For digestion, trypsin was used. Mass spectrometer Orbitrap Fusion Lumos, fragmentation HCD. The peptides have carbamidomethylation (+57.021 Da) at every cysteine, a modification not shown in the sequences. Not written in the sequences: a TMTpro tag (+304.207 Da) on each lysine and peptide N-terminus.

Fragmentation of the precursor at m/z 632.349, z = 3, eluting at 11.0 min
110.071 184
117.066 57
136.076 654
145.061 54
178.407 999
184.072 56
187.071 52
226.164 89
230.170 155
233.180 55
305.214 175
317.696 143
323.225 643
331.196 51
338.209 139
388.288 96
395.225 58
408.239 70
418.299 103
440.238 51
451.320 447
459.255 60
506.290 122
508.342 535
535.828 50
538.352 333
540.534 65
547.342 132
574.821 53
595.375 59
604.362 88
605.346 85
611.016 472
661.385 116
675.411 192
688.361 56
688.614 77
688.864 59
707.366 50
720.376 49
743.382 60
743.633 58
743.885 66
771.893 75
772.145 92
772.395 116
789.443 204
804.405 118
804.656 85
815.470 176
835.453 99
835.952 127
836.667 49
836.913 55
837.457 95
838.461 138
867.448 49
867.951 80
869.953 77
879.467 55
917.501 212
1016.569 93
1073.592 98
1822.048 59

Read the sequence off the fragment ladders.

The precursor is at m/z 632.349, its charge is 3+, and its neutral mass is 1894.025 Da.

Reading the y ions from the C-terminus, with water plus a proton (19.018) as the start:
y1 451.320: +432.302 = K(+304.21)
y2 538.352: +87.032 = S
y3 675.411: +137.059 = H
y5 879.467: +204.056 = a gap that fits G + M(+15.99) (order open)
Step from the last y ion to MH+: 1015.57 = an unresolved gap

Stepping through the b ions from the N-terminus, beginning from a proton (1.007):
b1 418.299: +417.292 = L/I with the terminal +304.21
b2 547.342: +129.043 = E
b3 604.362: +57.020 = G
b4 661.385: +57.023 = G
b5 789.443: +128.058 = Q
b6 917.501: +128.058 = Q
b7 1016.569: +99.068 = V
b8 1073.592: +57.023 = G

Between the cleavages of b 1073.592 and y 675.411, by the precursor mass: 147.04 = M(+15.99)

The peptide assignment is LEGGQQVGM[Oxidation]HSK, for which the calculated mass is 1894.023 Da. Telling L from I takes more than these masses.

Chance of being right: 0.99
Peak assignments: 611.02 -> precursor-CH4SO+++; 451.32 -> y1; 538.35 -> y2; 917.50 -> b6; 789.44 -> b5; 675.41 -> y3; 110.07 -> H immonium; 815.47 -> y5-CH4SO; 305.21 -> cleaved tag; 338.21 -> y3++; 547.34 -> b2; 661.39 -> b4; 418.30 -> b1; 1073.59 -> b8; 1016.57 -> b7; 226.16 -> y1++; 604.36 -> b3; 408.24 -> y5-CH4SO++; 879.47 -> y5; 440.24 -> y5++